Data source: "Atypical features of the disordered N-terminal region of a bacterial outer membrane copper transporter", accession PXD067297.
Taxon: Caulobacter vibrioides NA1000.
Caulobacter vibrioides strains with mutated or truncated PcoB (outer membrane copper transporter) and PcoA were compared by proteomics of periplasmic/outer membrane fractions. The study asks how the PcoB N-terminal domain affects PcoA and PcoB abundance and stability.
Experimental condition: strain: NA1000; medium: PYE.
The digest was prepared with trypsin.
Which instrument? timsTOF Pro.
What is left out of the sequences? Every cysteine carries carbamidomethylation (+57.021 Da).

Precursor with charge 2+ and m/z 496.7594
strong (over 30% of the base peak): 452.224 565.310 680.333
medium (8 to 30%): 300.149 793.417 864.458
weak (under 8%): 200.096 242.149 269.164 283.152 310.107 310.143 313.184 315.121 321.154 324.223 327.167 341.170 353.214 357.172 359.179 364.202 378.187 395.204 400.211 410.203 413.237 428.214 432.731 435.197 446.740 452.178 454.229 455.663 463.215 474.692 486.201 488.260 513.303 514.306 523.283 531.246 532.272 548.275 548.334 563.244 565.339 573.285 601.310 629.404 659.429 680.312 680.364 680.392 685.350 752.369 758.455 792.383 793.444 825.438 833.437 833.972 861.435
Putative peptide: GAALDIGGYR
ID confidence: 0.99
PTMs: none
Share of listed intensity explained: 75%
Backbone bonds with an ion: 6 of 9
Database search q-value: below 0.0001
Neutral mass: 991.504 Da
Explained peaks:
| m/z | ion |
|---|---|
| 313.184 | b4 |
| 321.154 | y2-NH3 |
| 395.204 | y3 |
| 410.203 | b5-H2O |
| 413.237 | internal-ALDI |
| 428.214 | b5 |
| 432.731 | y8 2+ |
| 435.197 | y4-NH3 |
| 452.224 | y4 |
| 523.283 | b6-H2O |
| 548.275 | y5-NH3 |
| 565.310 | y5 |
| 680.333 | y6 |
| 793.417 | y7 |
| 864.458 | y8 |